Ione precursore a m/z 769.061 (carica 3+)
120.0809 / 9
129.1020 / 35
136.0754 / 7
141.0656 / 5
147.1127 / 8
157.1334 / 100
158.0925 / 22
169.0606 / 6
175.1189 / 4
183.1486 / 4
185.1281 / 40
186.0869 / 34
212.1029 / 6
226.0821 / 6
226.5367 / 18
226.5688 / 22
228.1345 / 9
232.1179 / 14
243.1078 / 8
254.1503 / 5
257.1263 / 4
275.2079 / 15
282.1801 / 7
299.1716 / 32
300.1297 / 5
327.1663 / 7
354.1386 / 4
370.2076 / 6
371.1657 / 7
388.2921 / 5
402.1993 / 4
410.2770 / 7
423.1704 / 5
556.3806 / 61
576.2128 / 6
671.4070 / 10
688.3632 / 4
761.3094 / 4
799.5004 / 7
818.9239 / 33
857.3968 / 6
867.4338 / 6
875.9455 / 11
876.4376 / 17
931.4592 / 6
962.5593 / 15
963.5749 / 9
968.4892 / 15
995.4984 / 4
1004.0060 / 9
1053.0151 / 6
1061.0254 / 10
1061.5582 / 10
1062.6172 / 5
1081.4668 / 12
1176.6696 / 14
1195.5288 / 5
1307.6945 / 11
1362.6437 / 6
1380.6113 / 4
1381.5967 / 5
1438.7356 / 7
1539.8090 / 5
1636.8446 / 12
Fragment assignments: 129.1020 = y1-H2O, 136.0754 = Y immonium, 147.1127 = y1, 157.1334 = a2, 158.0925 = internal-NA-CO, 185.1281 = b2, 186.0869 = internal-NA, 212.1029 = internal-NP, 228.1345 = internal-IN, 243.1078 = internal-QN, 257.1263 = internal-AGQ, 275.2079 = y2, 282.1801 = internal-PAL, 299.1716 = b3, 300.1297 = internal-GQN, 370.2076 = b4, 371.1657 = internal-NAGQ, 388.2921 = y3, 410.2770 = internal-PALK, 556.3806 = y5, 576.2128 = internal-PTMMD, 671.4070 = y6, 799.5004 = y7, 818.9239 = y14(2+), 867.4338 = b9, 875.9455 = y15(2+), 931.4592 = y16-NH3(2+), 962.5593 = y8, 968.4892 = y17(2+), 995.4984 = y18-NH3(2+), 1004.0060 = y18(2+), 1061.0254 = y19(2+), 1176.6696 = y10, 1307.6945 = y11, 1438.7356 = y12, 1539.8090 = y13, 1636.8446 = y14
Likeliest peptide: AINAGQNPTMMDVYKDPALKK, 99%
Formula: C100H165N27O31S2; Calculated monoisotopic mass: 2304.1606 Da; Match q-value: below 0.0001; From protein: Carbohydrate ABC transporter substrate-binding protein, CUT1 family (Ferpe_0504, H9UAU9); Position in protein: 334-354; Measured neutral mass: 2304.161 Da

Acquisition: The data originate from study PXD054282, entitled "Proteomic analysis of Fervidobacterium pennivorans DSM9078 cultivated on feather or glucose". The sample analysed here came from Fervidobacterium pennivorans DSM 9078. The study asks which enzymes the thermophilic anaerobe Fervidobacterium pennivorans DSM 9078 uses to degrade chicken feather keratin. Cells were grown with feather or glucose as the sole carbon source, and both the cellular proteome and the exoproteome were analysed by label-free shotgun proteomics. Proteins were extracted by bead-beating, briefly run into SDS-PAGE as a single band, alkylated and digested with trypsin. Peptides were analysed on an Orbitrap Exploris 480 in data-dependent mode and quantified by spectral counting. The proteins were cleaved with trypsin. Which instrument? Orbitrap Exploris 480.